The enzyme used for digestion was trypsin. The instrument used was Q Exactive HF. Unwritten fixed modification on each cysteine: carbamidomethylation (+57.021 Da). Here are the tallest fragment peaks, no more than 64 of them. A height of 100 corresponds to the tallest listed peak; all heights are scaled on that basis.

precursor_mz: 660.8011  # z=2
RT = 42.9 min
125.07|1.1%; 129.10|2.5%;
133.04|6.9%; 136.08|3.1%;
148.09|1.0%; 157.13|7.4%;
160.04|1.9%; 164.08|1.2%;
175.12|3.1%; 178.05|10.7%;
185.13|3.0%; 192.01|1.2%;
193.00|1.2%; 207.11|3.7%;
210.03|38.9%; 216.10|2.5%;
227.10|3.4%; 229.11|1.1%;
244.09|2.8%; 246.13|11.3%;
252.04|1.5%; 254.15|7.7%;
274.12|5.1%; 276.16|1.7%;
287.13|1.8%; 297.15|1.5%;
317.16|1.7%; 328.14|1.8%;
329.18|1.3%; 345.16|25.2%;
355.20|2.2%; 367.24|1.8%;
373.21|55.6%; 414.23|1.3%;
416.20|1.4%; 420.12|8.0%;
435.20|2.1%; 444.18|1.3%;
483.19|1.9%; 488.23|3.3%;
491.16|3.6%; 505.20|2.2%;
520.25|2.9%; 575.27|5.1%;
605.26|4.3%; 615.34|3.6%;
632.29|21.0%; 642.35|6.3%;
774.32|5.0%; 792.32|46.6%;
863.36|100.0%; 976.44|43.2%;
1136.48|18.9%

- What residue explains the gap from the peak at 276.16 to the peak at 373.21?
  The spacing of 97.05 matches proline (P), whose residue mass is 97.05.

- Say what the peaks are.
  {"y2 +EK": 276.16, "y3 +P": 373.21, "y4 +D": 488.23, "y5 +S": 575.27, "y6 +G": 632.29, "y7 +C": 792.32, "y8 +A": 863.36, "y9 +L": 976.44, "y10 +C": 1136.48, "b2 +AL": 185.13, "b3 +C": 345.16, "y1-H2O": 129.10, "y3-H2O": 355.20, "a2": 157.13, "a3": 317.16, "int. PE": 227.10, "int. LC-CO": 246.13, "int. LC": 274.12, "int. CGSD": 420.12, "immonium C(cam)": 133.04}

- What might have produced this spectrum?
  ALCLACGSDPEK
How sure: 99%

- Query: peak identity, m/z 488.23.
  The ion at m/z 488.23 is y4, corresponding to the last 4 residues (DPEK), charge 1+.

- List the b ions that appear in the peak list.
  b2 and b3.

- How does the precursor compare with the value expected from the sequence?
  Error +2.0 ppm vs. calculated m/z 660.7998.